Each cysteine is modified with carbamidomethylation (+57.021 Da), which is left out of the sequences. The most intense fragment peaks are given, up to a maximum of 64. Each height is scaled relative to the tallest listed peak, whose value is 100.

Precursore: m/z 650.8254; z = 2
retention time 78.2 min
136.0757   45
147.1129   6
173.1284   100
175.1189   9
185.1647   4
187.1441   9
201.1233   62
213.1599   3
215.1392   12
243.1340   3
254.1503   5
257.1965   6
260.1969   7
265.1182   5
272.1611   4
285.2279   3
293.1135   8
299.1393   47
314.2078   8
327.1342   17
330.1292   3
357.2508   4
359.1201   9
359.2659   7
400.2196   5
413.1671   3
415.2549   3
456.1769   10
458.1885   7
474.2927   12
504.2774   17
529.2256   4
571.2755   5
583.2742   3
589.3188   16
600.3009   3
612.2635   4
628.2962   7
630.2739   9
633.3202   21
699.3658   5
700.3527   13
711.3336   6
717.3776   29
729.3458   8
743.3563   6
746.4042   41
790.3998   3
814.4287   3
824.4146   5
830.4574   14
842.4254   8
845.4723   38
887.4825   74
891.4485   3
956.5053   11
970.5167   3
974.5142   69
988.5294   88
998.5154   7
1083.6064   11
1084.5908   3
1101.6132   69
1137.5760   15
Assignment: YYEVLESIER - 0.99
Modified residues: none
Calculated mass: 1299.6347 Da
Error: +1.2 ppm
Intensity explained: 33%
Bonds covered: 7 of 9
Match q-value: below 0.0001
Protein: GH18 domain-containing protein (g.25229, A0A1B6GWC3)
Position in protein: 133-142
Observed mass: 1299.636 Da
Order taken from the database: S7-E9
What each peak is:
175.1189: y1
504.2774: y4
633.3202: y5
746.4042: y6
845.4723: y7
974.5142: y8
1137.5760: y9
327.1342: b2
456.1769: b3
400.2196: y3-NH3
956.5053: y8-H2O
299.1393: a2
136.0757: imm. Y
Likely also present: TVLTGIQDDVLK [z=2] - y1 147.1129, b2 201.1233, y2 260.1969, b3 314.2078, y3 359.2659, b4 415.2549, y4 474.2927, y5 589.3188, y6 717.3776, y7 830.4574, y8 887.4825, y9 988.5294, y10 1101.6132

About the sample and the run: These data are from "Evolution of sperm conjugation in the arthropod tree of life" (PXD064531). Experimental condition: organism: Cuerna striata; material: spermatostyles (pooled from several males); extract: SDS-PAGE gel slice, in-gel tryptic digest; fraction: gel slice 4. Cleavage enzyme: trypsin. Instrument for these spectra: Orbitrap Fusion Lumos.